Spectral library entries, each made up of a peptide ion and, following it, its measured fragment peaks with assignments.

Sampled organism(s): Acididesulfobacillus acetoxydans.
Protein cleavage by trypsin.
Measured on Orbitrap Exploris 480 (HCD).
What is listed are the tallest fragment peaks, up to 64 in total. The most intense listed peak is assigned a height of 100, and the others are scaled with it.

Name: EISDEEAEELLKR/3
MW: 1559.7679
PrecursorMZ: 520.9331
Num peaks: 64
101.072 12
102.056 27 a1
120.081 12
129.066 19
129.103 24
147.114 9
157.062 13
169.135 27
175.072 15 internal SD-CO
175.120 25 y1
183.151 8
197.130 100
201.088 7 internal EA
203.067 32 internal SD
211.146 8
215.140 82 a2
217.084 8 internal DE-CO
217.139 9
225.125 18 b2-H2O
242.151 7
243.135 9 b2
245.078 13 internal DE
259.094 12 internal EE
303.216 14 y2
310.215 17
312.159 8 b3-H2O
332.111 15 internal SDE
341.221 19
394.241 7 y6++
416.301 19 y3
429.757 32 y7++
461.154 9 internal SDEE
472.277 8
485.274 24 y8-H2O++
494.280 27 y8++
503.276 9
529.384 21 y4
537.824 6
540.792 10
549.797 45 y9-H2O++
558.801 37 y9++
616.317 40 y10++
617.294 33
642.356 6
650.828 14 y11-H2O++
658.428 26 y5
659.831 86 y11++
717.416 7
719.417 9
720.412 11
730.378 8
731.381 11
787.472 39 y6
798.451 22
830.501 10
833.508 6
843.458 19
844.466 33
858.508 45 y7
943.548 13
944.519 10
969.545 7 y8-H2O
987.554 21 y8
1116.603 8 y9
Conf.: 0.99